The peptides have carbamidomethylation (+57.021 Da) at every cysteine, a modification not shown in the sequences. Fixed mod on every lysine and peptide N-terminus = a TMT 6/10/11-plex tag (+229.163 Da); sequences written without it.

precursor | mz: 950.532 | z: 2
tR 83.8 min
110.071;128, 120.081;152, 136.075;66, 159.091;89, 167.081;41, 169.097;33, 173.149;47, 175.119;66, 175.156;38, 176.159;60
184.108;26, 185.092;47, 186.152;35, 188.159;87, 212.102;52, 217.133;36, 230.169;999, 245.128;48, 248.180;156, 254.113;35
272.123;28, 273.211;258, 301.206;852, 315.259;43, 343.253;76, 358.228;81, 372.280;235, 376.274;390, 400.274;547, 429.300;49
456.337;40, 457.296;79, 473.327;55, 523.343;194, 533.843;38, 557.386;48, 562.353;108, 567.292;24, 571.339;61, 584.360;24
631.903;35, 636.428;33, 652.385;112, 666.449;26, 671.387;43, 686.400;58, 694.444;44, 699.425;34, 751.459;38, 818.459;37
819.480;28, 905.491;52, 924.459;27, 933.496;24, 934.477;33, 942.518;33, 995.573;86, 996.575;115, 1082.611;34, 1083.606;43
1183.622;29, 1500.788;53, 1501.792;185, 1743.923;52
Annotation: {"376.274": "y1 +K", "523.343": "y2 +F", "652.385": "y3 +E", "751.459": "y4 +V", "995.573": "y6 +PF", "1082.611": "y7 +S", "1500.788": "y11", "301.206": "b1 +A", "400.274": "b2 +V", "584.360": "b4 +PS", "671.387": "b5 +S", "818.459": "b6 +F", "905.491": "b7 +S", "273.211": "a1", "372.280": "a2", "167.081": "PS-H2O internal", "185.092": "PS internal", "217.133": "PF-CO internal", "245.128": "PF internal", "254.113": "PSS-H2O internal", "272.123": "PSS internal", "120.081": "F immonium", "230.169": "whole tag", "1083.606": "y7 isotope"}
Plausible peptides:
#1 AVPSSFSPFVEFK (99%)
Molecular formula: C86[13C]8H140N16[15N]2O23
Bond coverage: 10 of 12
Protein: Nuclear factor related to kappa-B-binding protein (Nfrkb, Q6PIJ4)
Species: Mus musculus
Observed mass: 1899.049 Da

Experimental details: Material from Mus musculus was analysed. Sample details: material: CD4+ T cell blasts; extract: streptavidin affinity purification; mixed: p110δ-AviTag vs control pull-down, unstimulated vs TCR-stimulated. The digest was prepared with trypsin. Mass spectrometer Q Exactive Plus, fragmentation HCD.